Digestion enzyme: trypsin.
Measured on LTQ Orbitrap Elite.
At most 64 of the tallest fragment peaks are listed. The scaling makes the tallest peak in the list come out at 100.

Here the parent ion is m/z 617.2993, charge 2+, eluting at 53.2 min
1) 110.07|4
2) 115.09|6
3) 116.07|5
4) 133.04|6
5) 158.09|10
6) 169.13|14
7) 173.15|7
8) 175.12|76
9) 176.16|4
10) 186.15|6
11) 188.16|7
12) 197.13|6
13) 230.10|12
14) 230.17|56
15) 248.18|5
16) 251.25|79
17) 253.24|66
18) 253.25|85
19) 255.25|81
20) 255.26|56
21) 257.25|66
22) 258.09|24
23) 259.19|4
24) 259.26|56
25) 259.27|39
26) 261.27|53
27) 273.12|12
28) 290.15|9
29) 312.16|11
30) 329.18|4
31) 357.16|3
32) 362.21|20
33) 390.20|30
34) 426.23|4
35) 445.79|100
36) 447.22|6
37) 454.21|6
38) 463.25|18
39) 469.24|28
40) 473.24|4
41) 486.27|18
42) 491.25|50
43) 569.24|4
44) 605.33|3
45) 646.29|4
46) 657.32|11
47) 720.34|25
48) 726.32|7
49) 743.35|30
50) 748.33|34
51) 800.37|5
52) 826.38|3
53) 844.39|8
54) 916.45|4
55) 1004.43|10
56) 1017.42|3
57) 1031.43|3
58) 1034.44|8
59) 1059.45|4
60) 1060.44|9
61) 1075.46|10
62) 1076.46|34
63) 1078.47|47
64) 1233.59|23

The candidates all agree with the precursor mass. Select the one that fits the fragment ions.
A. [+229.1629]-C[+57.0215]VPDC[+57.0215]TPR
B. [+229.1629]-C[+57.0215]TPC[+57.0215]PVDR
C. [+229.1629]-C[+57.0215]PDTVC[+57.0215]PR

B, namely [+229.1629]-C[+57.0215]TPC[+57.0215]PVDR. b and y ions matched to peaks: 3 for A, 9 for B and 3 for C.

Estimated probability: 99%
Matched peaks:
  133.04 C(cam) immonium
  158.09 y1-NH3
  175.12 y1
  230.17 whole tag
  273.12 y2-NH3
  290.15 y2
  312.16 int(PVD)
  357.16 int(C[+57.0215]PV)
  362.21 a1
  390.20 b1
  454.21 int(PC[+57.0215]PV)
  463.25 a2
  469.24 y4-NH3
  473.24 b2-H2O
  486.27 y4
  491.25 b2
  569.24 int(PC[+57.0215]PVD)
  646.29 y5
  720.34 a4
  726.32 y6-NH3
  743.35 y6
  748.33 b4
  826.38 y7-H2O
  844.39 y7
  1233.59 prec